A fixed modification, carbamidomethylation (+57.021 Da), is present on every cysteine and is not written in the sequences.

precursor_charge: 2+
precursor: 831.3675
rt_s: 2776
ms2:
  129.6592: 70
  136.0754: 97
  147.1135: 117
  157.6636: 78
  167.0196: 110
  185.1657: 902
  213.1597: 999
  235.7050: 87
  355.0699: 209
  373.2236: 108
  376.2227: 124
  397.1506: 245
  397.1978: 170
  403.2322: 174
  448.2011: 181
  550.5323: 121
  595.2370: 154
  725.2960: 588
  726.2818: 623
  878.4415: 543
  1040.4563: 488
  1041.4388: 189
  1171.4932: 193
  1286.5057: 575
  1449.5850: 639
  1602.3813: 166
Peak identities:
y1	147.1135
y4	448.2011
y5	595.2370
y6	726.2818
y9	1040.4563
y10	1171.4932
y11	1286.5057
y12	1449.5850
y12++	725.2960
b2	213.1597
b3	376.2227
a2	185.1657
immonium Y	136.0754
Candidate: VIYDMNSLMM(+15.99)GEDK
Certainty: 95%
Molecular formula: C69H112N16O25S3
Calculated monoisotopic mass: 1660.7147 Da
Mass error: +3.5 ppm
Backbone bonds with an ion: 8 of 13
Protein match: Peroxisome proliferator-activated receptor gamma (PPARG, P37231)
Residues: 276-289
Neutral mass: 1660.720 Da

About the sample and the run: Sample organism: Homo sapiens. The fragments were produced by HCD.